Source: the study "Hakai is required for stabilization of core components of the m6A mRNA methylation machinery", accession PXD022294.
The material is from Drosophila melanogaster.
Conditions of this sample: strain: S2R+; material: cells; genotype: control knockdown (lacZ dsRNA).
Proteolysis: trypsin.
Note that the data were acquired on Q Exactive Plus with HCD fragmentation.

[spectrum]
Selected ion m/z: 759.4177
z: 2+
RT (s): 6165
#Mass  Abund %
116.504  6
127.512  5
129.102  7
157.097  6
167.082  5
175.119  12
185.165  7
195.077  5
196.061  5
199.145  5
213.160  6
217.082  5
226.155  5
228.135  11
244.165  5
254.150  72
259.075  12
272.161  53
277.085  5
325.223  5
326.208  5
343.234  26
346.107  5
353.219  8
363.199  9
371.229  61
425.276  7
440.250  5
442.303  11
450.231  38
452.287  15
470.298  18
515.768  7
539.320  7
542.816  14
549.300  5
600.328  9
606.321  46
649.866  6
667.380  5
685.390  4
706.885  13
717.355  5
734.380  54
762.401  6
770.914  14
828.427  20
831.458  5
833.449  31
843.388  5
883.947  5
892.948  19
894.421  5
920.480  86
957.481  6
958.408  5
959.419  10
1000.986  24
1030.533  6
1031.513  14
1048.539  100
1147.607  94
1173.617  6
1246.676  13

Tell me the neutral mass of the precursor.
1516.821 Da, from (m/z − 1.00728) × 2.

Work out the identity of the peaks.
y1 = 175.119 | y3 = 363.199 | y4 = 450.231 | y5 = 549.300 | y6 = 606.321 | y7 = 734.380 | y8 = 833.449 | y9 = 920.480 | y10 = 1048.539 | y11 = 1147.607 | y12 = 1246.676 | b3 = 272.161 | b4 = 371.229 | b5 = 470.298 | b7 = 685.390 | y7-NH3 = 717.355 | y10-H2O = 1030.533 | y10-NH3 = 1031.513 | y10-H2O 2+ = 515.768 | b3-H2O = 254.150 | b4-H2O = 353.219 | b5-H2O = 452.287 | b7-H2O = 667.380 | a3 = 244.165 | a4 = 343.234 | a5 = 442.303 | int GV-CO = 129.102 | int GV = 157.097 | int LV-CO = 185.165 | int VV = 199.145 | int LV = 213.160 | int VQ = 228.135

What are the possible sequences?
- GTLVVQSVQGVSSTR [0.99]

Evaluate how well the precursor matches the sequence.
Error in ppm: 0.0 (calculated m/z 759.4177).

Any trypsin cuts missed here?
No missed cleavages.

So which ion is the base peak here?
m/z 1048.539 corresponds to y10, i.e. the last 10 residues (QSVQGVSSTR), charge 1+.

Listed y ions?
y1, y3, y4, y5, y6, y7, y8, y9, y10, y11 and y12.